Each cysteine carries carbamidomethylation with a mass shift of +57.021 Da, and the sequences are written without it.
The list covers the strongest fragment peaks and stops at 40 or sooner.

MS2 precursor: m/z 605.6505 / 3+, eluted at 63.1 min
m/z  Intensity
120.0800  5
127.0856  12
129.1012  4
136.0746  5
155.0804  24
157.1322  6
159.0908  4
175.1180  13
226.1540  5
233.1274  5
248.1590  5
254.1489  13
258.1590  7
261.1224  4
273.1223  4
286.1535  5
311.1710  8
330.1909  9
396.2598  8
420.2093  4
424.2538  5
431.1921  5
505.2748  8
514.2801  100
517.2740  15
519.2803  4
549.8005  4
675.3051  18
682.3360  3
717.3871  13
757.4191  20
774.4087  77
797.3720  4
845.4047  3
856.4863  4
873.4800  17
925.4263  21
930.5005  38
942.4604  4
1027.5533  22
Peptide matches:
* RALSTLDVNAVGEDAQR (0.90)
Mods: none; Calculated monoisotopic mass: 1813.9282 Da; Explained intensity: 12%; Protein match: Uncharacterized protein Rv0036c (Rv0036c, P9WM91); Location: 225-241; Organism: Mycobacterium tuberculosis; Order not shown by the fragments: R1-D7, A10-V11, G12-Q16
Peak assignments: 175.1180 y1, 286.1535 y2-NH3, 675.3051 y6, 757.4191 b7, 845.4047 y8, 856.4863 b8
Likely interfering peptide: LAPGVGLSGAVDR (2+), giving 517.2740 y5, 717.3871 y7, 774.4087 y8, 873.4800 y9, 930.5005 y10, 1027.5533 y11

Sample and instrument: Source species: Mycobacterium tuberculosis H37Rv. Enzymatic digestion was performed using trypsin. Acquisition instrument: Orbitrap Eclipse.